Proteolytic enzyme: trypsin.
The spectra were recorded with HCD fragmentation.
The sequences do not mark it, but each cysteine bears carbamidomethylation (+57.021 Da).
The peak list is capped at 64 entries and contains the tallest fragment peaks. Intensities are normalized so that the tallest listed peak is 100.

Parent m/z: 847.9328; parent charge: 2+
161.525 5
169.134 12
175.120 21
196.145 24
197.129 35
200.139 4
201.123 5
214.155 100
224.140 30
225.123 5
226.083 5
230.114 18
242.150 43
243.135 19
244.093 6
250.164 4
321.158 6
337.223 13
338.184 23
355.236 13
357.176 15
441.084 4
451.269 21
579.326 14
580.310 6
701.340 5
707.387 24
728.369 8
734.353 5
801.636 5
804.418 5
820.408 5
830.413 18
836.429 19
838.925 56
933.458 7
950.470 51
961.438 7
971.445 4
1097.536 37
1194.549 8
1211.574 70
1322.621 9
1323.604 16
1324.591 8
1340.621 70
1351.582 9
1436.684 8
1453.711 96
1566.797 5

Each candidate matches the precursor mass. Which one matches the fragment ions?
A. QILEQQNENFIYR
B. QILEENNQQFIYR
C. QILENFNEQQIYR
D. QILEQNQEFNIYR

Choice C, QILENFNEQQIYR. Series b and y, matched ions: 10 for A, 10 for B, 14 for C and 9 for D.

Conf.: 0.99
Fragment annotation:
m/z 175.120: y1
m/z 338.184: y2
m/z 451.269: y3
m/z 579.326: y4
m/z 707.387: y5
m/z 836.429: y6
m/z 950.470: y7
m/z 1097.536: y8
m/z 1211.574: y9
m/z 1340.621: y10
m/z 1453.711: y11
m/z 1566.797: y12
m/z 242.150: b2
m/z 355.236: b3
m/z 321.158: y2-17
m/z 1194.549: y9-17
m/z 1322.621: y10-18
m/z 1323.604: y10-17
m/z 1436.684: y11-17
m/z 224.140: b2-18
m/z 225.123: b2-17
m/z 337.223: b3-18
m/z 580.310: b5-18
m/z 728.369: b6-17
m/z 971.445: b8-17
m/z 214.155: a2
m/z 838.925: p-18^2
m/z 226.083: int. EN-18
m/z 243.135: int. LE
m/z 244.093: int. EN
m/z 357.176: int. LEN